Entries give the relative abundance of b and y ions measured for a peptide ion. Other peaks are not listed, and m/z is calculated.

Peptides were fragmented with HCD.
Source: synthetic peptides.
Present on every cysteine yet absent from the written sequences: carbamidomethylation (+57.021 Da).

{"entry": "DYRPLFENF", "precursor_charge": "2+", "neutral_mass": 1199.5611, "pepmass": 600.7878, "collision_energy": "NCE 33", "peaks": [[166.086, 63, "y1"], [280.129, 25, "y2"], [435.199, 57, "b3"], [645.336, 88, "b5"], [792.404, 94, "b6"], [921.446, 100, "b7"], [1035.489, 47, "b8"]]}

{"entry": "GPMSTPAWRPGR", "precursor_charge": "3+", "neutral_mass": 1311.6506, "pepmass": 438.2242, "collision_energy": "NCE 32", "peaks": [[155.081, 34, "b2"], [165.100, 2, "y3 2+"], [175.119, 21, "y1"], [232.140, 3, "y2"], [286.122, 2, "b3"], [329.193, 12, "y3"], [420.235, 53, "y7 2+"], [470.759, 17, "y8 2+"], [514.275, 97, "y9 2+"], [579.795, 100, "y10 2+"], [628.322, 2, "y11 2+"], [671.374, 3, "y5"], [742.411, 1, "y6"], [839.464, 8, "y7"]]}

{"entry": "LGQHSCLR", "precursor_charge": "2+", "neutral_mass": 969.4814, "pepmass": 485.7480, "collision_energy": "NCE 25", "peaks": [[171.113, 5, "b2"], [175.119, 11, "y1"], [288.203, 4, "y2"], [299.171, 13, "b3"], [336.666, 50, "y5 2+"], [400.695, 26, "y6 2+"], [429.206, 100, "y7 2+"], [436.230, 21, "b4"], [448.234, 13, "y3"], [523.262, 5, "b5"], [535.266, 65, "y4"], [672.325, 73, "y5"], [683.293, 5, "b6"], [796.377, 7, "b7"], [800.383, 5, "y6"], [857.405, 10, "y7"]]}

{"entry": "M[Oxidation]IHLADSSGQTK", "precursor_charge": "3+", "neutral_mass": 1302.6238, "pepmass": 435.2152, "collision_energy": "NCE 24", "peaks": [[147.113, 10, "y1"], [217.124, 2, "y4 2+"], [248.160, 17, "y2"], [256.138, 4, "b4 2+"], [260.640, 17, "y5 2+"], [291.657, 8, "b5 2+"], [304.156, 15, "y6 2+"], [349.171, 25, "b6 2+"], [361.669, 1, "y7 2+"], [376.219, 4, "y3"], [392.687, 12, "b7 2+"], [398.186, 27, "b3"], [433.241, 100, "y4"], [511.270, 21, "b4"], [520.273, 91, "y5"], [522.259, 14, "y10 2+"], [578.801, 7, "y11 2+"], [582.307, 14, "b5"], [607.305, 58, "y6"], [697.334, 37, "b6"], [722.332, 51, "y7"], [784.366, 14, "b7"], [793.369, 10, "y8"], [871.398, 1, "b8"], [906.453, 2, "y9"]]}

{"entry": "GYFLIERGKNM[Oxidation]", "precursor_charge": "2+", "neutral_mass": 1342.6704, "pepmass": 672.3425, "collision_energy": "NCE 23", "peaks": [[166.053, 17, "y1"], [221.092, 15, "b2"], [280.096, 58, "y2"], [368.160, 70, "b3"], [465.213, 17, "y4"], [481.245, 52, "b4"], [488.766, 27, "y8 2+"], [532.798, 9, "b9 2+"], [562.300, 100, "y9 2+"], [589.819, 68, "b10 2+"], [594.329, 18, "b5"], [621.314, 27, "y5"], [643.832, 12, "y10 2+"], [723.371, 8, "b6"], [750.356, 68, "y6"], [863.440, 72, "y7"], [879.472, 21, "b7"], [976.524, 41, "y8"], [1064.589, 80, "b9"], [1123.593, 16, "y9"], [1178.632, 16, "b10"]]}

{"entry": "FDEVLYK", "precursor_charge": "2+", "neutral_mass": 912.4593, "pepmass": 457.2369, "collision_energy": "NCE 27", "peaks": [[147.113, 24, "y1"], [263.103, 60, "b2"], [310.176, 72, "y2"], [392.145, 23, "b3"], [423.260, 44, "y3"], [491.214, 9, "b4"], [522.329, 28, "y4"], [604.298, 3, "b5"], [651.371, 72, "y5"], [766.398, 100, "y6"]]}

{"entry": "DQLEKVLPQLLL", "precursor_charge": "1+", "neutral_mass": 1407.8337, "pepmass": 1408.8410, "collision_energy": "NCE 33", "peaks": [[244.093, 39, "b2"], [357.177, 34, "b3"], [358.270, 1, "y3"], [486.219, 46, "b4"], [583.381, 28, "y5"], [614.314, 16, "b5"], [696.465, 11, "y6"], [713.383, 100, "b6"], [826.467, 81, "b7"], [1051.578, 5, "b9"], [1052.671, 2, "y9"], [1164.662, 8, "b10"], [1165.755, 1, "y10"], [1277.746, 6, "b11"], [1293.814, 1, "y11"]]}

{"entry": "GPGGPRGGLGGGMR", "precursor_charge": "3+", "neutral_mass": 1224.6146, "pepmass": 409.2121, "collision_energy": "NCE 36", "peaks": [[155.081, 14, "b2"], [175.119, 35, "y1"], [212.103, 7, "b3"], [290.154, 1, "b7 2+"], [306.159, 4, "y2"], [363.181, 10, "y3"], [420.202, 7, "y4"], [477.224, 19, "y5"], [479.256, 11, "y10 2+"], [507.767, 10, "y11 2+"], [536.277, 100, "y12 2+"], [584.804, 2, "y13 2+"], [590.308, 7, "y6"], [647.329, 3, "y7"], [704.351, 28, "y8"]]}

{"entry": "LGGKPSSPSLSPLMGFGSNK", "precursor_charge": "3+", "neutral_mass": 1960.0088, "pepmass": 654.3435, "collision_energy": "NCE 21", "peaks": [[147.113, 5, "y1"], [171.113, 4, "b2"], [228.134, 3, "b3"], [261.156, 9, "y2"], [314.177, 5, "b7 2+"], [348.188, 3, "y3"], [356.229, 4, "b4"], [370.673, 2, "y7 2+"], [405.209, 5, "y4"], [406.219, 8, "b9 2+"], [462.761, 18, "b10 2+"], [475.742, 100, "y9 2+"], [506.277, 50, "b11 2+"], [519.258, 38, "y10 2+"], [540.314, 3, "b6"], [552.278, 6, "y5"], [554.803, 8, "b12 2+"], [575.800, 4, "y11 2+"], [609.299, 34, "y6"], [611.346, 13, "b13 2+"], [627.346, 11, "b7"], [667.842, 8, "y13 2+"], [676.866, 9, "b14 2+"], [740.340, 21, "y7"], [778.911, 3, "b16 2+"], [803.401, 3, "y16 2+"], [811.431, 20, "b9"], [853.424, 12, "y8"], [867.448, 3, "y17 2+"], [924.515, 26, "b10"], [950.476, 83, "y9"], [1011.547, 41, "b11"], [1037.508, 19, "y10"], [1150.593, 2, "y11"], [1221.684, 2, "b13"]]}